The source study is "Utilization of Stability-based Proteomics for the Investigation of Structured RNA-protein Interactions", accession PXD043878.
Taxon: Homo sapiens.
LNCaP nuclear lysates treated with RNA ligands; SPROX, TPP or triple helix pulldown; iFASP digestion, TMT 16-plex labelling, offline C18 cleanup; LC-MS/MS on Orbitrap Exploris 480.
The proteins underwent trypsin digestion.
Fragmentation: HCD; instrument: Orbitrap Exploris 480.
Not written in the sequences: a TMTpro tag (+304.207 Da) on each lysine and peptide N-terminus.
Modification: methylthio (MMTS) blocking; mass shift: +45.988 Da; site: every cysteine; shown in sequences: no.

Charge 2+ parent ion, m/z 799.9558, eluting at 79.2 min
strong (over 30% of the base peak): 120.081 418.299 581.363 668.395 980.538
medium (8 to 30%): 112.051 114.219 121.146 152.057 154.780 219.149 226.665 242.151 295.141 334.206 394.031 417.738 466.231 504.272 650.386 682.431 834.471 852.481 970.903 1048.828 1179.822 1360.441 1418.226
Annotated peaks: 120.081: F immonium, 242.151: QI internal, 418.299: b1, 581.363: b2, 650.386: b3-18, 668.395: b3, 834.471: y8, 852.481: b5, 980.538: b6
Candidate peptides:
#1 LYSPSQIGAFVL: 99%
Elemental formula: C70[13C]7H120N14[15N]2O20; Calculated monoisotopic mass: 1597.9040 Da; Precursor mass error: -4.4 ppm; Matched intensity: 61%; Stretches of unproven order: I7-L12